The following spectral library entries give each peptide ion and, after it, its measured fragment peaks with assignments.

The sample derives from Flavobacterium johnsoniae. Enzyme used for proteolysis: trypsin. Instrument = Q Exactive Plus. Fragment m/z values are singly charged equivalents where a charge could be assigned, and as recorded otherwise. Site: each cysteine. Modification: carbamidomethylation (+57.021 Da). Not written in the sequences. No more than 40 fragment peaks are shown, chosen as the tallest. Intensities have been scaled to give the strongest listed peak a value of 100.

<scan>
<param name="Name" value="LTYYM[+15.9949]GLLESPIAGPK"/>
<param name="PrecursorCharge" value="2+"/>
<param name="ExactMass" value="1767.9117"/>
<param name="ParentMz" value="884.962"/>
<mz>129.102 136.076 159.092 173.128 215.139 230.081 275.207 278.113 292.164 301.187 305.124 306.107 360.191 372.224 389.183 416.157 434.169 438.270 474.170 503.188 521.199 551.356 582.360 616.273 669.392 777.524 794.497 798.436 911.520 1007.576 1024.599 1081.625 1135.635 1164.662 1228.661 1248.720 1335.756 1391.722 1750.904 1768.908</mz>
<i>20 87 9 11 8 11 13 11 9 14 9 26 30 15 9 11 10 20 9 32 16 24 25 22 51 9 13 56 86 23 16 100 30 24 31 18 47 12 11 28</i>
<assignment>"y1-H2O" "Y immonium" "" "" "b2" "" "" "" "" "y3" "" "" "b3-H2O" "y4" "" "" "" "" "internal YYM[+15.9949]" "" "" "" "y6" "" "y7" "" "" "y8" "y9" "y10-NH3" "y10" "y11" "" "y12-CH4SO" "y12" "" "" "y13" "" "precursor"</assignment>
</scan>
Match confidence: 99%

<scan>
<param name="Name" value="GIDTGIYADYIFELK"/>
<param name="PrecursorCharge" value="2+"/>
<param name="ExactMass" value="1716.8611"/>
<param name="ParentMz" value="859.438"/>
<mz>120.081 136.076 143.118 147.113 171.113 183.149 189.087 211.144 217.082 256.092 260.196 272.160 274.103 286.139 313.112 331.124 350.134 359.191 387.187 389.239 426.197 444.208 455.248 536.307 539.283 557.293 626.281 649.392 739.321 812.451 902.393 927.483 998.518 1015.475 1078.590 1161.581 1274.663 1331.687 1432.738 1547.771</mz>
<i>7 10 34 7 15 5 5 5 14 14 10 6 10 12 4 8 6 5 12 6 11 21 6 30 7 5 5 8 6 14 6 17 39 5 6 100 16 26 8 9</i>
<assignment>"F immonium" "Y immonium" "a2" "y1" "b2" "" "internal DT-CO" "" "internal DT" "internal DTG-H2O" "y2" "internal TGI" "internal DTG" "b3" "" "" "internal YAD" "a4" "b4" "y3" "b5-H2O" "b5" "" "y4" "b6-H2O" "b6" "" "y5" "" "y6" "" "y7" "y8" "" "" "y9" "y10" "y11" "y12" "y13"</assignment>
</scan>
Match confidence: 99%

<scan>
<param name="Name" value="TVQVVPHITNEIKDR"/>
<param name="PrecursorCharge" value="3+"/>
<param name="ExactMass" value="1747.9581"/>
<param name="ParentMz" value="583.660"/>
<mz>128.107 129.102 130.086 136.075 155.081 167.056 173.128 175.119 183.113 187.144 200.139 201.123 228.134 235.120 261.972 271.932 309.191 329.183 361.040 380.154 389.034 452.243 479.003 511.282 515.226 563.299 573.995 623.314 672.404 720.367 737.306 777.387 875.448 988.552 1066.345 1222.651 1321.732 1481.410 1531.823 1548.841</mz>
<i>4 17 3 19 3 5 52 9 3 18 8 10 11 9 33 3 4 5 45 3 9 3 6 11 6 8 3 8 5 30 5 76 13 10 10 100 13 4 38 11</i>
<assignment>"" "" "" "" "" "" "a2" "y1" "b2-H2O" "" "internal VQ-CO" "b2" "internal VQ" "internal PH" "" "" "" "b3" "" "" "" "" "" "" "" "y9²⁺" "" "" "" "" "" "" "y7" "y8" "" "y10" "y11" "" "y13-NH3" "y13"</assignment>
</scan>
Match confidence: 99%

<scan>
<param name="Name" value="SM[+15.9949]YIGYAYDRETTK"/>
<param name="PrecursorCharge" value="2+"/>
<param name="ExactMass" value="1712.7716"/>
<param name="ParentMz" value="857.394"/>
<mz>136.039 136.076 143.082 147.112 154.049 200.037 234.198 235.074 248.161 249.124 249.159 277.119 334.140 398.138 535.721 550.228 634.348 659.328 740.359 740.659 740.873 774.413 816.394 842.394 912.450 983.474 1075.460 1106.547 1146.541 1203.563 1205.590 1212.575 1316.655 1372.606 1373.637 1374.663 1479.711 1648.970 1649.781 1713.770</mz>
<i>5 12 7 4 10 5 5 45 4 6 7 7 11 42 3 5 13 7 11 3 6 15 6 6 7 29 7 20 15 91 4 56 24 4 9 4 21 4 100 94</i>
<assignment>"" "Y immonium" "" "y1" "" "" "" "b2" "y2" "" "" "" "b3-CH4SO" "b3" "" "b5-H2O" "y5" "" "y12²⁺" "" "" "" "" "" "y7" "y8" "" "" "y9" "y10" "" "" "y11" "" "" "" "y12" "" "" "precursor"</assignment>
</scan>
Match confidence: 99%